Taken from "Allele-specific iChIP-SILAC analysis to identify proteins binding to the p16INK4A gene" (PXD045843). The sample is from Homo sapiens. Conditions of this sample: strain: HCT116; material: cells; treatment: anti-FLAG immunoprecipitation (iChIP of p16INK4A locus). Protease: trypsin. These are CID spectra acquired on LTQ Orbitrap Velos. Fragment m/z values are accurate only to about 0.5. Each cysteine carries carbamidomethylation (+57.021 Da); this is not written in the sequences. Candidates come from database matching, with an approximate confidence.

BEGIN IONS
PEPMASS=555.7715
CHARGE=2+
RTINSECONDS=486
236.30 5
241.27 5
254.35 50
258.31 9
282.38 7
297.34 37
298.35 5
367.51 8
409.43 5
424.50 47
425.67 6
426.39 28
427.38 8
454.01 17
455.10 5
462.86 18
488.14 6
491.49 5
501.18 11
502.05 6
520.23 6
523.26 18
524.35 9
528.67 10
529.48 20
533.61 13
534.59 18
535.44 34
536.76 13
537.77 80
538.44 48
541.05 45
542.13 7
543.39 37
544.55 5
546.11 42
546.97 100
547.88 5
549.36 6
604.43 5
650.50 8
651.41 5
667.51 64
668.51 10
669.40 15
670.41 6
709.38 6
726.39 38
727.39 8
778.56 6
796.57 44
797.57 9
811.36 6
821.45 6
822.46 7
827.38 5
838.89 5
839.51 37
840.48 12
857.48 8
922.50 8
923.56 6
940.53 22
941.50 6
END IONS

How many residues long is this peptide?
10 residues long.

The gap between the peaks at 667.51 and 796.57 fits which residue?
The difference is 129.06, which corresponds to glutamate (E), residue mass 129.04.

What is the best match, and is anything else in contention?
EGQEDQGLTK[+6.0201] (99%)

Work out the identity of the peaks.
y2 at 254.35, y3 at 367.51, y4 at 424.50, y6 at 667.51, y7 at 796.57, y8 2+ at 462.86, y9 2+ at 491.49, b8 at 857.48, y2-H2O at 236.30, y6-NH3 at 650.50, y7-H2O at 778.56, y8-H2O 2+ at 454.01, b3-H2O at 297.34, b4-H2O at 426.39, b6-H2O at 669.40, b7-H2O at 726.39, b8-H2O at 839.51, b9-H2O at 940.53, p-H2O 2+ at 546.97, y4 isotope at 425.67, y6 isotope at 668.51, y7 isotope at 797.57

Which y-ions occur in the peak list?
y2, y3, y4, y6, y7, y8 and y9.

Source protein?
Polypyrimidine tract-binding protein 3 (PTBP3, O95758), residues 440 to 449; number of other genes with the same peptide: 1.